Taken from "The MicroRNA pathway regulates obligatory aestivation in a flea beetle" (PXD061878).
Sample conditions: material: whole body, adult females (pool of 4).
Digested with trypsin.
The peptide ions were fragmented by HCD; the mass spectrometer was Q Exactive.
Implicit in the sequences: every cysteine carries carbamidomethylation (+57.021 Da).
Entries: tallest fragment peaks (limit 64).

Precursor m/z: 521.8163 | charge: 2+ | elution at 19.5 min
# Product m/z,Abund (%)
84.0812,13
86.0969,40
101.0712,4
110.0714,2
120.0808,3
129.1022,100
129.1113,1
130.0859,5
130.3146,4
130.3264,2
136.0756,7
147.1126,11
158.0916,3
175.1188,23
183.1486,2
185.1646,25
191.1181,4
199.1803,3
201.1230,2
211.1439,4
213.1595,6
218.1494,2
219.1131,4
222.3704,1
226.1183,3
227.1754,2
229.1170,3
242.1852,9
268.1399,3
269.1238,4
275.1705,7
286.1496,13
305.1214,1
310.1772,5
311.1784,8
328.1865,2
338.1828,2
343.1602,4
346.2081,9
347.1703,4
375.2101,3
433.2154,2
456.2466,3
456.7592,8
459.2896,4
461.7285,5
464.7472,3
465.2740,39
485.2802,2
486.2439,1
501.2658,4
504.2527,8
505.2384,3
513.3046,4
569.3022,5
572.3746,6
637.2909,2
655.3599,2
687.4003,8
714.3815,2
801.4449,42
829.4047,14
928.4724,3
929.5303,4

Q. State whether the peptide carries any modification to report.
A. No, nothing to report.

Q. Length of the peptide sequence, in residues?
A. Peptide length = 9 residues.

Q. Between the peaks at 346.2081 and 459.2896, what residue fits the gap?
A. They sit 113.0815 apart, and that matches leucine or isoleucine (L/I) (residue mass 113.0841).

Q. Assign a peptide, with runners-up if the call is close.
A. KILNDLQAK, 90%

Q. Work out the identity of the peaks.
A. [(84.0812, "immonium K-NH3"), (86.0969, "immonium L/I"), (101.0712, "immonium Q"), (129.1022, "y1-H2O"), (130.0859, "y1-NH3"), (147.1126, "y1"), (201.1230, "y2-NH3"), (218.1494, "y2"), (242.1852, "b2"), (343.1602, "internal LND"), (346.2081, "y3"), (456.2466, "internal ILND"), (459.2896, "y4"), (513.3046, "precursor-NH3++"), (801.4449, "y7")]
Probably co-isolated: LVDGGVGPEAK/2 at m/z 521.28, with b2 213.1595, b3 328.1865, y5 501.2658, y8 714.3815, y9 829.4047, y10 928.4724